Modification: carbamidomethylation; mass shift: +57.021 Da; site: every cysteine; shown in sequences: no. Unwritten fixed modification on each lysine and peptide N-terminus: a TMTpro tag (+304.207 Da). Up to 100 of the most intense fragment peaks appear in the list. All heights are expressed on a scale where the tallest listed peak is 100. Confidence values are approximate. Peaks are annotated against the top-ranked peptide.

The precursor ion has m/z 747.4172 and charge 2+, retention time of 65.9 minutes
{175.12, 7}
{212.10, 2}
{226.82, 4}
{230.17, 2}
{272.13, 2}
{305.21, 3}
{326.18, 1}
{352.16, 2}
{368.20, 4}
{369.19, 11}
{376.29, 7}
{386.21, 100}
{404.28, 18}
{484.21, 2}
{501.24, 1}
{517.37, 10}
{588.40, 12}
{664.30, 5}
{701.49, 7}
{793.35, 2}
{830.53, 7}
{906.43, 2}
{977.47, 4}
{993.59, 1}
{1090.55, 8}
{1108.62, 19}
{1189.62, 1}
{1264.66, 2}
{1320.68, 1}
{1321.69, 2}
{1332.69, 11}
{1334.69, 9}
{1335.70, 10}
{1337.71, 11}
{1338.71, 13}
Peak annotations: 175.12: y1 | 386.21: y3 | 501.24: y4 | 664.30: y5 | 793.35: y6 | 906.43: y7 | 977.47: y8 | 1090.55: y9 | 404.28: b1 | 517.37: b2 | 588.40: b3 | 701.49: b4 | 830.53: b5 | 993.59: b6 | 1108.62: b7 | 272.13: y2-NH3 | 368.20: y3-H2O | 369.19: y3-NH3 | 484.21: y4-NH3 | 376.29: a1 | 212.10: PN internal | 305.21: intact tag
Sequence: VIAIEYDPNR
Confidence: near certain, 99%
Other contenders: nothing close
Mods: only the fixed ones
Chemical formula: C61[13C]7H109N15[15N]2O20
Theoretical neutral mass: 1492.8210 Da
Error: -0.8 ppm
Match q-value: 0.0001
Species: Bdellovibrio bacteriovorus

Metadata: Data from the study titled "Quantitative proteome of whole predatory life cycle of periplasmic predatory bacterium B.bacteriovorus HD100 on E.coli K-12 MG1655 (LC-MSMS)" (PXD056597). The sample was taken from Bdellovibrio bacteriovorus HD100. The protease used was trypsin. Measured on Orbitrap Fusion Lumos.